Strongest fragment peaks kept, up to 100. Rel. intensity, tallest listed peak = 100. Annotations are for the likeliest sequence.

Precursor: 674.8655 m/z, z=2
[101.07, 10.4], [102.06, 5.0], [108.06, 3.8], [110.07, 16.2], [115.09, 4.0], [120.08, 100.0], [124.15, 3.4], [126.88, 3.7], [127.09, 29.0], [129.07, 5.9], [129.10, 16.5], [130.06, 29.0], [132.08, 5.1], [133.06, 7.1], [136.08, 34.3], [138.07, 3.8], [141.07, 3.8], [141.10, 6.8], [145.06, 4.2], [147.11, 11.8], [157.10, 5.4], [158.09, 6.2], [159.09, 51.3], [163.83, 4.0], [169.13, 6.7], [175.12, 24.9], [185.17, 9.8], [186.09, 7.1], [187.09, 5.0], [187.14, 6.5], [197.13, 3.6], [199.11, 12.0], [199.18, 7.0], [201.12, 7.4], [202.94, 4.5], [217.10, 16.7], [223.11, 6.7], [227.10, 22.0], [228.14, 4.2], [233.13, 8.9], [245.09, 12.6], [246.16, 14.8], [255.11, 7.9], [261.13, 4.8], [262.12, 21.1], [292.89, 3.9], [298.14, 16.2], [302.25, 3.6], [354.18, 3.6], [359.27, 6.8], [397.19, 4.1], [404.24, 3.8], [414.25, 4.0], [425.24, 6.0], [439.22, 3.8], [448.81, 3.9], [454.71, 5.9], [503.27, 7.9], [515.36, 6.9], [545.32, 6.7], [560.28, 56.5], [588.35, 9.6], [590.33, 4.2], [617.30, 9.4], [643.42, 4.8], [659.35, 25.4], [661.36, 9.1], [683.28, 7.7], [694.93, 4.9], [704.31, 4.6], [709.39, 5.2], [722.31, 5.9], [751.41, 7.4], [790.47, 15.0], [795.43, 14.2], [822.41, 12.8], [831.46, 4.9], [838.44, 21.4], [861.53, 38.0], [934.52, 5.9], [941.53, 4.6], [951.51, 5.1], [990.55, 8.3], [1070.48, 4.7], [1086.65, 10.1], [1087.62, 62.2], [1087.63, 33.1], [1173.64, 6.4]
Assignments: 120.08 = imm(F), 1087.62 = y10, 861.53 = y8, 262.12 = b2, 129.10 = y1-H2O, 298.14 = int PEA, 790.47 = y7, 245.09 = b2-NH3, 147.11 = y1, 101.07 = imm(Q), 990.55 = y9, 515.36 = y5, 359.27 = y3, 102.06 = imm(E), 643.42 = y6
Likeliest peptide: FNPEAFQGVLVK, confident, 99%
Modifications: none
Elemental formula: C64H97N15O17
Mass error: -1.7 ppm
Explained intensity: 31%
Bond coverage: 8 of 11
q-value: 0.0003
Residues the ladder does not order: F1-N2, G8-V9, L10-V11

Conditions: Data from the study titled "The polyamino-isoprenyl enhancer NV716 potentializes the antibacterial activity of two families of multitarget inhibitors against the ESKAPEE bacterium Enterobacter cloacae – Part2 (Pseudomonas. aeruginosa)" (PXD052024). The sample derives from Pseudomonas aeruginosa BWHPSA046. Experimental condition: strain: PAO1; material: total cell lysate; extract: streptavidin enrichment of desthiobiotin-clicked proteins. The digestion used trypsin. Instrument used: Q Exactive Plus. These are deconvoluted peaks, so an ion of higher charge, the precursor included, can appear at its 1+ m/z.